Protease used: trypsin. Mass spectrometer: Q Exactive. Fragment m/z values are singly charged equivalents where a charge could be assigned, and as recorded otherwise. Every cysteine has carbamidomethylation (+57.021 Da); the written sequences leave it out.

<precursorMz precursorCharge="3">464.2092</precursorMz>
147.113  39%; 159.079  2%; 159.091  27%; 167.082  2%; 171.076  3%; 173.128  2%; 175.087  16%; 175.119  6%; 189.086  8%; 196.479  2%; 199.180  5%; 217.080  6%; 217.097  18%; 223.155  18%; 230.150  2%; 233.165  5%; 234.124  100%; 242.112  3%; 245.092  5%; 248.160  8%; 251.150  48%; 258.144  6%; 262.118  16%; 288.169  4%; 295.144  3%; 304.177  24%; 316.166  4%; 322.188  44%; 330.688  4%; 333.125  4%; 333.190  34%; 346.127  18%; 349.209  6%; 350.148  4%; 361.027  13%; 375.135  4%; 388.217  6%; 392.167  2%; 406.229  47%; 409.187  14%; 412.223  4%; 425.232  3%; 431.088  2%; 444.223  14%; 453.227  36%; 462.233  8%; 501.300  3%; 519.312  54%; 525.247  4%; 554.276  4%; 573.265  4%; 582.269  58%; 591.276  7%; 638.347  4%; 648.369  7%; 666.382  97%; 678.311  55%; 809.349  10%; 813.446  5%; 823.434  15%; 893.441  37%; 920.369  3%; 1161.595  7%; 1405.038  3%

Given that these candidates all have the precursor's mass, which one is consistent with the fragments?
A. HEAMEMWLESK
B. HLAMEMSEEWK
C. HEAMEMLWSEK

Answer: B

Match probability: 0.99
Peaks accounted for: 147.113 y1; 333.190 y2; 462.233 y3; 591.276 y4; 678.311 y5; 809.349 y6; 251.150 b2; 322.188 b3; 453.227 b4; 582.269 b5; 316.166 y2-NH3; 444.223 y3-H2O; 573.265 y4-H2O; 304.177 b3-H2O; 223.155 a2; 425.232 a4; 554.276 a5; 189.086 int SE-CO; 217.080 int SE; 346.127 int SEE; 159.091 imm W